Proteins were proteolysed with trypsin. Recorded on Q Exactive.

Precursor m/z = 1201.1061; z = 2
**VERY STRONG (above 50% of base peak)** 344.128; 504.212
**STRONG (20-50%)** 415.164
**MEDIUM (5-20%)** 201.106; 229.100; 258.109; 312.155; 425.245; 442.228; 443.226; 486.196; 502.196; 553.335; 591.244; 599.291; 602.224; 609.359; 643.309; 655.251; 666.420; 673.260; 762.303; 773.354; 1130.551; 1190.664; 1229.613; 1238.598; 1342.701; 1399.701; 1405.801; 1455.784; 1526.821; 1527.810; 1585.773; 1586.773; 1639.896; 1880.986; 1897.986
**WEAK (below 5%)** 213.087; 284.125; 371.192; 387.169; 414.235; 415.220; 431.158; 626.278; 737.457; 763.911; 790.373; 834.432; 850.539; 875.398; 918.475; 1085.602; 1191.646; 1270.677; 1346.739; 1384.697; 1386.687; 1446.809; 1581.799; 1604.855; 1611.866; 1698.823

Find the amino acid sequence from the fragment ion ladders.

For the precursor at m/z 1201.1061 in charge state 2+, the neutral mass is 2400.198 Da.

y series | from C-terminus | start H2O + H+ (19.018):
y ion 504.212: +485.194 = residues left unassigned
y ion 591.244: +87.032 = S
y ion 762.303: +171.059 = a gap, perhaps G + N
y ion 875.398: +113.095 = L/I
y ion 1386.687: +511.289 = residues left unassigned
Spacing between the final y ion and MH+: 1014.52 = residues left unassigned

From a start of one proton (1.007), the b ions read from the N-terminal end:
b ion 258.109: +257.102 = a gap, perhaps A + W, or E + Q
b ion 371.192: +113.083 = L/I
b ion 442.228: +71.036 = A
b ion 643.309: +201.081 = a gap, perhaps N + S
b ion 790.373: +147.064 = F
b ion 918.475: +128.102 = K
b ion 1130.551: +212.076 = a gap, perhaps D + P
b ion 1229.613: +99.062 = V
b ion 1342.701: +113.088 = L/I
b ion 1455.784: +113.083 = L/I
b ion 1526.821: +71.037 = A
b ion 1639.896: +113.075 = L/I
b ion 1897.986: +258.090 = a gap consistent with E + E
How far from the last b ion to MH+ minus water? 485.21 = residues left unassigned

b 918.475 plus y 1386.687 differs from the neutral mass plus two protons by 97.05 = P
b 1130.551 plus y 1386.687 differs from the neutral mass plus two protons by 115.03 = D

The steps fix [257.102 Da]LA[201.081 Da]FKPDVLLAL[171.059 Da]S[485.194 Da], where a mass stands for residues that they leave open. L is written for L/I.

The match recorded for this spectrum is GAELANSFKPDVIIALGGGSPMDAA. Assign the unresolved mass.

257.102 Da is GAE, whose residues add up to 257.101.
201.081 Da is NS, whose residues add up to 201.075.
171.059 Da is GGG, whose residues add up to 171.064.
485.194 Da is PMDAA, whose residues add up to 485.194.
Calculated mass 2400.200 Da; observed 2400.198 Da.

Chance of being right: 99%
Annotated peaks: 504.212 is y5 | 344.128 is int(PMD) | 415.164 is int(PMDA) | 229.100 is int(PM) | 1342.701 is b13 | 762.303 is y9 | 1897.986 is b20 | 201.106 is int(PM-CO) | 486.196 is y5-H2O | 1455.784 is b14 | 1639.896 is b16 | 258.109 is b3 | 609.359 is int(PDVIIA) | 1229.613 is b12 | 312.155 is int(PDV) | 1526.821 is b15 | 773.354 is b8-NH3 | 1880.986 is b20-NH3 | 643.309 is b7 | 591.244 is y6 | 1130.551 is b11 | 442.228 is b5 | 1611.866 is y17 | 918.475 is b9 | 213.087 is int(PD) | 431.158 is int(SPMD) | 875.398 is y10 | 371.192 is b4 | 1386.687 is y15 | 626.278 is b7-NH3 | 790.373 is b8 | 414.235 is a5 | 763.911 is b15(2+)